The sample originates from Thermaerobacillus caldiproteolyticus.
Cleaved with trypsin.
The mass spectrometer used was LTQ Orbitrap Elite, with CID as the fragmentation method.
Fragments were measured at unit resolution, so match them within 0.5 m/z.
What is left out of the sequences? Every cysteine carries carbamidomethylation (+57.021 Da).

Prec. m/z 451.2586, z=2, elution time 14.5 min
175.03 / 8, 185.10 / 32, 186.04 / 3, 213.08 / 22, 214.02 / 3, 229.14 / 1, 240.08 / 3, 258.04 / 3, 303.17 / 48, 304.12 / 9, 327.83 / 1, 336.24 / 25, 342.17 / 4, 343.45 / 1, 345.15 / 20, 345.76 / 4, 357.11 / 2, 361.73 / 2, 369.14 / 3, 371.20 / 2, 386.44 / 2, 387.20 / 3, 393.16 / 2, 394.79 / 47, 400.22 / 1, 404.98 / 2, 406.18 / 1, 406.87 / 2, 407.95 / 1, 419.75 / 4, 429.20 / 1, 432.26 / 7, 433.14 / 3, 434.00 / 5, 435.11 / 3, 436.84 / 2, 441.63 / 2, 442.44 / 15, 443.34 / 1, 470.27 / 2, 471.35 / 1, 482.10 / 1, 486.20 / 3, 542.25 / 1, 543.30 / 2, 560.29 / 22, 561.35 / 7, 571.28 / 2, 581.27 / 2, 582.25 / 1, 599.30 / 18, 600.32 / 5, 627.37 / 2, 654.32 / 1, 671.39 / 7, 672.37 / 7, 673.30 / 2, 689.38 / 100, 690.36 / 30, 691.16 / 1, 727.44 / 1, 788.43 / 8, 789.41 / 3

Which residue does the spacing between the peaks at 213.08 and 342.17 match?
The gap amounts to 129.09; the matching residue is glutamate (E) at residue mass 129.04.

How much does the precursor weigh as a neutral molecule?
Take the m/z, subtract 1.00728, multiply what remains by 2, and you get 900.503 Da.

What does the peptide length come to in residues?
It contains 7 residues.

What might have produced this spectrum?
- IVEQEKR, confident, 99%

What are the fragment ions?
175.03 -> y(1) +R, 303.17 -> y(2) +K, 432.26 -> y(3) +E, 560.29 -> y(4) +Q, 689.38 -> y(5) +E, 345.15 -> y(5)^2, 788.43 -> y(6) +V, 394.79 -> y(6)^2, 213.08 -> b(2) +IV, 342.17 -> b(3) +E, 470.27 -> b(4) +Q, 599.30 -> b(5) +E, 671.39 -> y(5)-H2O, 336.24 -> y(5)-H2O^2, 185.10 -> a(2), 442.44 -> precursor-H2O^2, 561.35 -> y(4) M+1, 600.32 -> b(5) M+1, 690.36 -> y(5) M+1, 789.41 -> y(6) M+1